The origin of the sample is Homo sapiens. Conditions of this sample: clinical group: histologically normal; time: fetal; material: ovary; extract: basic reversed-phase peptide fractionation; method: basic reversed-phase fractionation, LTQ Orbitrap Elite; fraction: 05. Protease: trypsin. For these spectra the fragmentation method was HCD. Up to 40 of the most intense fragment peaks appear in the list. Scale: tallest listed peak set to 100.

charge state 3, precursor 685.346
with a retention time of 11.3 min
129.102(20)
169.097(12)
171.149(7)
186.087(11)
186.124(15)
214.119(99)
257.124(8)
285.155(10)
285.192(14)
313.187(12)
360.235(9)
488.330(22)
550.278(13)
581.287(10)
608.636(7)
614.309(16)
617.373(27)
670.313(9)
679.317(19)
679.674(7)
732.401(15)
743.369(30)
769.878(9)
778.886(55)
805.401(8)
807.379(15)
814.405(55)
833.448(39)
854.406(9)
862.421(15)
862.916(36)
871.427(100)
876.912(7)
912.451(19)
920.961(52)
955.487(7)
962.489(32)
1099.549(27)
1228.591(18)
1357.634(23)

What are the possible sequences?
GGVVNAAKEEHETDEKRGK, 99%

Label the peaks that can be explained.
- 129.10: y1-H2O
- 186.09: internal NA
- 186.12: a3
- 214.12: b3
- 257.12: internal NAA
- 285.16: internal VNA
- 285.19: a4
- 313.19: b4
- 360.24: y3
- 488.33: y4
- 550.28: y9++
- 614.31: y16+++
- 617.37: y5
- 670.31: y11-H2O++
- 679.32: y11++
- 679.67: prec-NH3+++
- 732.40: y6
- 743.37: y12++
- 769.88: y13-H2O++
- 778.89: y13++
- 805.40: y14-H2O++
- 814.41: y14++
- 833.45: y7
- 862.42: y15-H2O++
- 862.92: y15-NH3++
- 871.43: y15++
- 912.45: y16-NH3++
- 920.96: y16++
- 955.49: b10
- 962.49: y8
- 1099.55: y9
- 1228.59: y10
- 1357.63: y11